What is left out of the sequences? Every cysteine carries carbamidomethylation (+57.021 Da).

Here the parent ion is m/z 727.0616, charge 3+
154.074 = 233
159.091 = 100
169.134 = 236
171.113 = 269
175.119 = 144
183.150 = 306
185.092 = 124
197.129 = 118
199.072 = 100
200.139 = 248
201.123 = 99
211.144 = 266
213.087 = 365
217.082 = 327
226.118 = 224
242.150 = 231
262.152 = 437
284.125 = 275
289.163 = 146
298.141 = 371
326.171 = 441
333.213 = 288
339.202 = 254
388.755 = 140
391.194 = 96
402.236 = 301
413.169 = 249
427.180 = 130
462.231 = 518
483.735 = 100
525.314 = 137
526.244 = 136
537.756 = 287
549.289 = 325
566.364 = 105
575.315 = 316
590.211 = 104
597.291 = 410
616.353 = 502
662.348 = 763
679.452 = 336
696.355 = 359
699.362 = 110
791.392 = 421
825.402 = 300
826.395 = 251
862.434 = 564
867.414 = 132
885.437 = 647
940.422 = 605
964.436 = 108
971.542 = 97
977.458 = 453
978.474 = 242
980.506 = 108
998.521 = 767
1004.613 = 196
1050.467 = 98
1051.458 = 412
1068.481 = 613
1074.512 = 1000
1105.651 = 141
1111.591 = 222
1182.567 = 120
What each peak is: 171.11 = b2, 175.12 = y1, 262.15 = y2, 284.13 = int PDA, 326.17 = int PID, 388.76 = b8^2, 391.19 = y3, 413.17 = int PDAE, 462.23 = y4, 537.76 = y10^2, 566.36 = b6, 575.32 = y5, 662.35 = y6, 679.45 = b7, 791.39 = y7, 862.43 = y8, 977.46 = y9, 1004.61 = b10, 1074.51 = y10
Possible peptides:
1) IGVAKPLPIDTPDAESIAESR - 99%
Explained intensity: 38%; Bonds covered: 15 of 20; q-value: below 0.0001; Species: Mus musculus; Precursor neutral mass: 2178.163 Da; Order not fixed by the main ion series: I1-G2, V3-P6, I9-D10
Probably mixed in: KSSVPAEEGLIQDEFSESVK [z=3] - 333.21 = y3, 402.24 = b4, 549.29 = y5, 696.36 = y6, 825.40 = y7, 885.44 = b9, 940.42 = y8, 998.52 = b10, 1068.48 = y9

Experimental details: Sample species: Mus musculus. Conditions of this sample: strain: GAN-KP gastric cancer cells; material: extracellular vesicles from conditioned medium. Proteolytic enzyme: trypsin. The mass spectrometer used for acquisition was Q Exactive.